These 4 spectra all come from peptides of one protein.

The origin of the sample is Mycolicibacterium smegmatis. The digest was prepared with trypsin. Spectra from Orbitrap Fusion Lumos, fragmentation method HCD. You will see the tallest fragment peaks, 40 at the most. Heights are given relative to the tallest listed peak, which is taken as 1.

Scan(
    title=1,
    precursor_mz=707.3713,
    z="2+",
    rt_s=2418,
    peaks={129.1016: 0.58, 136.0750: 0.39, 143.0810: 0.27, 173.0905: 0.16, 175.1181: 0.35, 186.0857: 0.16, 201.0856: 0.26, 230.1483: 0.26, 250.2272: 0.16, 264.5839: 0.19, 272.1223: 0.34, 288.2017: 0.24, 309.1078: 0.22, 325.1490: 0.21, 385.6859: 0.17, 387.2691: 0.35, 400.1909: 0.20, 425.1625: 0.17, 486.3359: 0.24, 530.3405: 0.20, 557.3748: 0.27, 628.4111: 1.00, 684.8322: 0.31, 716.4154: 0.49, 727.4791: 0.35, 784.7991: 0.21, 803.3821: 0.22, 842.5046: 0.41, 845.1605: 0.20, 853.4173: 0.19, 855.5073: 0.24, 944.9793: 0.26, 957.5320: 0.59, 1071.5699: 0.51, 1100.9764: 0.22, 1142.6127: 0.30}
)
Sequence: EAAANDDVAAVVLR (99%)
Assignments:
- 175.1181: y1
- 288.2017: y2
- 387.2691: y3
- 486.3359: y4
- 557.3748: y5
- 628.4111: y6
- 727.4791: y7
- 842.5046: y8
- 957.5320: y9
- 1071.5699: y10
- 1142.6127: y11
- 201.0856: b2
- 272.1223: b3
- 325.1490: b4-H2O
- 173.0905: a2
- 143.0810: internal AA
- 186.0857: internal AN

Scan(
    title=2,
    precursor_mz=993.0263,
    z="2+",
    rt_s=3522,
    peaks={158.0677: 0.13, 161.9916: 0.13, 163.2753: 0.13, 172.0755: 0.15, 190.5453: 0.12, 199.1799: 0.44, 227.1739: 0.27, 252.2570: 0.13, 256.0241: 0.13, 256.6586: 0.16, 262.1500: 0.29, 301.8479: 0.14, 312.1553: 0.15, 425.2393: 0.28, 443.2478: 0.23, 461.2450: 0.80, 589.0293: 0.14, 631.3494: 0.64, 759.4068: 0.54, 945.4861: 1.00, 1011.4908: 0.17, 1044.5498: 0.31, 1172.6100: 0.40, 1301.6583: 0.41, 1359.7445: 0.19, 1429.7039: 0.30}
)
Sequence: LIESLQEQVWQGIAQSR (99%)
Assignments:
- 262.1500: y2
- 461.2450: y4
- 631.3494: y6
- 759.4068: y7
- 945.4861: y8
- 1044.5498: y9
- 1172.6100: y10
- 1301.6583: y11
- 1429.7039: y12
- 227.1739: b2
- 443.2478: b4
- 425.2393: b4-H2O
- 199.1799: a2

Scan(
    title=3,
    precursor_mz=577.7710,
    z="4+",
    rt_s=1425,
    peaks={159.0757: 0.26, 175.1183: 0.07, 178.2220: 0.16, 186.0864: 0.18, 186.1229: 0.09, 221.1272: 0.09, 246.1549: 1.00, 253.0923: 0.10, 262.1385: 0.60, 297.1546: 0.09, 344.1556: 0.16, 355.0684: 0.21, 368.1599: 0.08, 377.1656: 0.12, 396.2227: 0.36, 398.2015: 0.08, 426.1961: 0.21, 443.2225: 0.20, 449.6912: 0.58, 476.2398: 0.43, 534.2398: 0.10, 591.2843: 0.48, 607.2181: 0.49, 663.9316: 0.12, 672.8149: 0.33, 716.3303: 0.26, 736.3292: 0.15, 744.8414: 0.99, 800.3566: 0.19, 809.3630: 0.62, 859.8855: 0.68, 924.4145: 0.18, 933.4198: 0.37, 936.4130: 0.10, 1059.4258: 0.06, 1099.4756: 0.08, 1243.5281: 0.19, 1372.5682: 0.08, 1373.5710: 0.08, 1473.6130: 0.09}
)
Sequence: SAANVFTEGSYTEPHREADAR (99%)
Assignments:
- 175.1183: y1
- 246.1549: y2
- 476.2398: y8++
- 591.2843: y10++
- 672.8149: y11++
- 716.3303: y12++
- 744.8414: y13++
- 809.3630: y14++
- 859.8855: y15++
- 933.4198: y16++
- 159.0757: b2
- 344.1556: b4
- 443.2225: b5
- 736.3292: y13-NH3++
- 800.3566: y14-H2O++
- 924.4145: y16-H2O++
- 426.1961: b5-NH3
- 186.0864: internal AN

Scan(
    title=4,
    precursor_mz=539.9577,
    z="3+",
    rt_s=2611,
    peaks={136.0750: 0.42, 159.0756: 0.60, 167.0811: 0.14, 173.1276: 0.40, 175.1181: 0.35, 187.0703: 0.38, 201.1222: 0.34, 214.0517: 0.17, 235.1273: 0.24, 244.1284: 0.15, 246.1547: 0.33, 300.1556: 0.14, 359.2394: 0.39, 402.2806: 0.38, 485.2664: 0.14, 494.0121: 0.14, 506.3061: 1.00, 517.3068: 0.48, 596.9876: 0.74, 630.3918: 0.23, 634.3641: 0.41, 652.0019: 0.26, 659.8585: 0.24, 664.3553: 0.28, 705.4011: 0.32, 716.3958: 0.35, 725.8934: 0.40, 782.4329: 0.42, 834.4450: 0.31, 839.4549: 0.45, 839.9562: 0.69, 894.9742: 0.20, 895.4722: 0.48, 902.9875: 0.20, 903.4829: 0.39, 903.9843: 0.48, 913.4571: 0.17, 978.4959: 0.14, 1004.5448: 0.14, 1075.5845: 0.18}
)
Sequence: DALDKAGIEAQFIAR (99%)
Assignments:
- 175.1181: y1
- 246.1547: y2
- 359.2394: y3
- 506.3061: y4
- 634.3641: y5
- 705.4011: y6
- 834.4450: y7
- 1004.5448: y9
- 1075.5845: y10
- 659.8585: y12++
- 716.3958: y13++
- 187.0703: b2
- 300.1556: b3
- 913.4571: b9
- 159.0756: a2

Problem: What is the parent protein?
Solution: Signal peptide peptidase SppA, 67K type (sppA, A0QSH0).

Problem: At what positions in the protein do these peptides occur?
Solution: DALDKAGIEAQFIAR (157-171), SAANVFTEGSYTEPHREADAR (176-196), LIESLQEQVWQGIAQSR (197-213), EAAANDDVAAVVLR (340-353).

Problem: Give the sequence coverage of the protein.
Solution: The protein has 594 residues and they cover 67 of them (11%).